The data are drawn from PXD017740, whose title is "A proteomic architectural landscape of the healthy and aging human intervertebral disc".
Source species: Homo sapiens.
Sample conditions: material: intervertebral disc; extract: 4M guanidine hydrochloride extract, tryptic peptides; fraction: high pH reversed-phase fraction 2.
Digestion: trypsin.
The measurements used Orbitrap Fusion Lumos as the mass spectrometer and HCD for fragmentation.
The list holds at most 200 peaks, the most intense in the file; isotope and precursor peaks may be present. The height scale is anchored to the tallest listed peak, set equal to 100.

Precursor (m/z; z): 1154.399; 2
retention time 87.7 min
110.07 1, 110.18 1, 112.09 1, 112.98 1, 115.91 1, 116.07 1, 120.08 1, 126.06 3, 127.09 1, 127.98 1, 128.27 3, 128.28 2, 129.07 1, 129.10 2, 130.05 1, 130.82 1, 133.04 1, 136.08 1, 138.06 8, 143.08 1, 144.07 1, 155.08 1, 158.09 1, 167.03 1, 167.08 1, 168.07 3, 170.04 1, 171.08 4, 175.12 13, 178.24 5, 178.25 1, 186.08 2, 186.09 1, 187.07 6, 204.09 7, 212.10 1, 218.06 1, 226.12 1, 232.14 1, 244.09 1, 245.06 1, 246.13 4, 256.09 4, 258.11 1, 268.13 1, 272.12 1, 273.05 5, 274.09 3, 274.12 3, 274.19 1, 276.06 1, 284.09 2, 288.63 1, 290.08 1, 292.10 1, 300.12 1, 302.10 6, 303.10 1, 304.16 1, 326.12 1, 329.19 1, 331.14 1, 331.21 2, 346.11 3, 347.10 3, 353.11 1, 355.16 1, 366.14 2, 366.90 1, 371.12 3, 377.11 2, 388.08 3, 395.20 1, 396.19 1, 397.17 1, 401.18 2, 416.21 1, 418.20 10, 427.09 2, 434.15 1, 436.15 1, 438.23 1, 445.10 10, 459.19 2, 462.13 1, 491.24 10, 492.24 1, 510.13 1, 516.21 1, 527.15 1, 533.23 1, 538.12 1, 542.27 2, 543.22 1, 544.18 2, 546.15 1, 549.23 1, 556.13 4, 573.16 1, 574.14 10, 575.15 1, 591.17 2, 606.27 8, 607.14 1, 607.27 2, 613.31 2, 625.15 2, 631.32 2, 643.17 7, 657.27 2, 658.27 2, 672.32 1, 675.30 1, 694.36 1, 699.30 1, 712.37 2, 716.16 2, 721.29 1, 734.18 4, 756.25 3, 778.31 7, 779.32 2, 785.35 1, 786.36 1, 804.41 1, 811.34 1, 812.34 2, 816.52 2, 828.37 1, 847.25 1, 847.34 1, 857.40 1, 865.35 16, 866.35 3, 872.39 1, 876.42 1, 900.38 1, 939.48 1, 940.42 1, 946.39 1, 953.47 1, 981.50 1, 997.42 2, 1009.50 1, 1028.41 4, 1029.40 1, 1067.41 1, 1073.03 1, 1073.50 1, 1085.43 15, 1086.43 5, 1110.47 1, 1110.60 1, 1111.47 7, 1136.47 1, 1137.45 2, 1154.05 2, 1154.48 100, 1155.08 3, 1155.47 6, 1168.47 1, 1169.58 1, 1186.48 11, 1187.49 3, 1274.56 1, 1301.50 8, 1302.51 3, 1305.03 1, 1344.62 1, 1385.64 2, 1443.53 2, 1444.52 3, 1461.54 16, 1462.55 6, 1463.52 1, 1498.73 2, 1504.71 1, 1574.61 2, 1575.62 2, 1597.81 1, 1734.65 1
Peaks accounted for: 112.09 -> immonium R-17, 133.04 -> immonium C(cam), 136.08 -> immonium Y, 158.09 -> y1-17, 175.12 -> y1, 187.07 -> internal GE, 218.06 -> internal C(+57.02)G, 245.06 -> a2, 246.13 -> internal C(+57.02)I-28, 273.05 -> b2, 274.12 -> internal C(+57.02)I, 274.19 -> y2, 276.06 -> internal C(+57.02)D, 284.09 -> internal EDG-18, 290.08 -> internal EC(+57.02), 302.10 -> internal EDG, 303.10 -> internal EDG M+1, 331.21 -> y3, 347.10 -> internal GEC(+57.02), 377.11 -> internal C(+57.02)DT, 388.08 -> b3, 427.09 -> b4-18, 434.15 -> internal C(+57.02)IC(+57.02), 445.10 -> b4, 462.13 -> internal DGEC(+57.02), 491.24 -> y4, 492.24 -> y4 M+1, 543.22 -> y10^2, 546.15 -> a5, 556.13 -> b5-18, 574.14 -> b5, 575.15 -> b5 M+1, 606.27 -> y5, 607.27 -> y5 M+1, 716.16 -> b6-18, 721.29 -> y6, 734.18 -> b6, 778.31 -> y7, 779.32 -> y7 M+1, 847.25 -> b7, 847.34 -> y8-18, 865.35 -> y8, 866.35 -> y8 M+1, 1028.41 -> y9, 1029.40 -> y9 M+1, 1067.41 -> y10-18, 1085.43 -> y10, 1086.43 -> y10 M+1, 1168.47 -> y11-18, 1186.48 -> y11, 1187.49 -> y11 M+1, 1301.50 -> y12, 1302.51 -> y12 M+1, 1443.53 -> y13-18, 1444.52 -> y13-17, 1461.54 -> y13, 1462.55 -> y13 M+1, 1574.61 -> y14, 1575.62 -> y14 M+1, 1734.65 -> y15
Ranking:
1. C(+39.99)EDGEC(+57.02)IC(+57.02)DTGYSGDDC(+57.02)GVR, probability 0.75
Precursor neutral mass: 2306.783 Da